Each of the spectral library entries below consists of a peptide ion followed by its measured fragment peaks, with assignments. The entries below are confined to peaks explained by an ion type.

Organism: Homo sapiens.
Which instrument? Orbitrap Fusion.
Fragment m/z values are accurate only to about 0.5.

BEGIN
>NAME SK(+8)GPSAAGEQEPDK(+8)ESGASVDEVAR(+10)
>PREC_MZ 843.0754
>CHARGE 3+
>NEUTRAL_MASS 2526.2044
mass	int (%)	assignment
185.10	9	y1
206.17	8	b2-18
224.13	30	b2
263.08	7	b3-18
281.13	6	b3
484.25	20	y4
536.32	6	b6
607.31	7	b7
633.41	9	y12^2+
688.46	6	y20^3+
698.29	9	y6
739.42	27	y14^2+
764.52	12	b15^2+
768.97	9	y23^3+
785.39	19	y7
786.35	8	y7 13C
793.45	7	b9
814.36	10	y24^3+
837.29	10	parent-18^3+
856.37	9	y8
913.43	19	y9
914.40	10	y9 13C
961.08	27	y18^2+
996.64	42	y19^2+
1000.44	41	y10
1001.46	24	y10 13C
1032.13	22	y20^2+
1050.47	16	b11
1051.54	7	b11 13C
1075.36	9	y21^2+
1124.27	38	y22^2+
1129.50	30	y11
1130.49	15	y11 13C
1143.64	12	y23-18^2+
1152.67	100	y23^2+
1265.62	12	y12
1477.64	25	y14
1478.67	18	y14 13C
END
Chance of being right: 99%

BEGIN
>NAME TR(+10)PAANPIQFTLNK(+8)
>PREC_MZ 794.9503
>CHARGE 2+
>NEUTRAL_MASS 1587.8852
mass	int (%)	assignment
137.11	90	y1-18
155.10	44	y1
251.09	58	y2-18 or b2-17
268.13	41	b2
269.16	93	y2
359.75	66	b7^2+
382.25	31	y3
416.17	31	b8^2+
480.27	40	b9^2+
483.27	27	y4
507.29	18	b5
553.89	34	b10^2+
621.32	100	b6
622.33	27	b6 13C
630.41	31	y5
758.35	17	y6
785.66	20	parent-18^2+
831.45	88	b8
832.48	34	b8 13C
931.53	20	a9
959.47	84	b9
960.49	40	b9 13C
968.53	25	y8
1106.51	34	b10
1107.51	20	b10 13C
1189.51	24	b11-18
1207.56	47	b11
1208.53	28	b11 13C
1320.64	45	b12
1321.67	56	y12
1322.65	23	y12 13C
1434.66	23	b13
END
Chance of being right: 99%